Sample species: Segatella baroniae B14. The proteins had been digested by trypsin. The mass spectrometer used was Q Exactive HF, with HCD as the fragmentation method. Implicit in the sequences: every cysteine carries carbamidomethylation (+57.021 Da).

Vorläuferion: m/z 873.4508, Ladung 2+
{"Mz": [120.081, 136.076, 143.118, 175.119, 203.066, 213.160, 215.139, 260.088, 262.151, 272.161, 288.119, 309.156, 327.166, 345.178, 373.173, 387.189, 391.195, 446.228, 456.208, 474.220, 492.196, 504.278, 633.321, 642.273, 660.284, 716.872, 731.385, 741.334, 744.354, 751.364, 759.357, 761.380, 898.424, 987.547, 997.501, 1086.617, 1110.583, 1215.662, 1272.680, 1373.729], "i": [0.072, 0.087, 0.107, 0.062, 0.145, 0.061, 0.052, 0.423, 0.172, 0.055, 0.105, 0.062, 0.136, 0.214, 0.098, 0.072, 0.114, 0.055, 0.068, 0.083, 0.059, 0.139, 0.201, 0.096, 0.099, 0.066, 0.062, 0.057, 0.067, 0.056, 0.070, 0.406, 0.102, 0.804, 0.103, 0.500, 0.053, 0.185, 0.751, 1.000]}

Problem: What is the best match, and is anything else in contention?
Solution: SDGITGEVLLQELESR
Confidence in the match: 99%
Other candidates: none

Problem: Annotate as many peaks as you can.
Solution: y1 (175.119), b2 (203.066), int VL (213.160), int IT (215.139), b3 (260.088), y2 (262.151), int GIT (272.161), int TGE (288.119), a4 (345.178), b4 (373.173), int DGIT (387.189), y3 (391.195), a5 (446.228), b5-H2O (456.208), b5 (474.220), y4 (504.278), y5 (633.321), b7-H2O (642.273), b7 (660.284), y6-NH3 (744.354), b8 (759.357), y6 (761.380), y8 (987.547), y9 (1086.617), y10 (1215.662), y11 (1272.680), y12 (1373.729)